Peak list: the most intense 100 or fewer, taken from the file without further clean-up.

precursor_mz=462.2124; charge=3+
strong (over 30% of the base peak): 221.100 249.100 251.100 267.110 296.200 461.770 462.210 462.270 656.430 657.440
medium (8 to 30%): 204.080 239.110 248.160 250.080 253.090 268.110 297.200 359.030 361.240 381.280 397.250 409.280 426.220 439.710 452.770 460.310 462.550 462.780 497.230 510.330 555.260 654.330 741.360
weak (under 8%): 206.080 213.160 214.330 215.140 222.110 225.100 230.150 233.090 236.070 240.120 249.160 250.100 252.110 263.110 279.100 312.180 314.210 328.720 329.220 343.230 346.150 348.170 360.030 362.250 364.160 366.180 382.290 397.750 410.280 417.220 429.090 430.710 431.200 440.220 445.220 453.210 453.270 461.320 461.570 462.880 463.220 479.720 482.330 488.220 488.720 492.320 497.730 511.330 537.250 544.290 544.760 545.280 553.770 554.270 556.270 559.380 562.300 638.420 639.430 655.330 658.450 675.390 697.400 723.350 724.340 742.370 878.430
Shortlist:
* DYIDHSVENHR [firm, 99%]
Modifications: none
Chemical formula: C58H85N19O21
Calculated monoisotopic mass: 1383.6167 Da
Precursor mass error: -1.0 ppm
Cleavages seen: 8 of 10
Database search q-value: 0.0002
Cleavage: one end was not made by the enzyme
Residues whose order the peaks leave open: D1-Y2, H10-R11
Ions assigned: a2 at 251.100; p 3+ at 462.210; y6 at 741.360; y7 2+ at 439.710; y5 at 654.330; y4 at 555.260; y8 2+ at 497.230; y3 at 426.220; y9 2+ at 553.770; y6 13C at 742.370; y8-H2O 2+ at 488.220; y7-H2O 2+ at 430.710; y9-H2O 2+ at 544.760; y8 2+ 13C at 497.730; y7-NH3 2+ at 431.200; y9 2+ 13C at 554.270; b2 at 279.100; y8-H2O 2+ 13C at 488.720; y6-NH3 at 724.340; y2 at 312.180; y6-H2O at 723.350; y5 13C at 655.330; y7 at 878.430; y4-H2O at 537.250

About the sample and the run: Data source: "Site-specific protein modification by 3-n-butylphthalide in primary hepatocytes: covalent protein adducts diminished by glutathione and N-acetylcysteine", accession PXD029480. The sample is from Rattus norvegicus. Protease for the digest: trypsin. Data acquired on Q Exactive HF-X.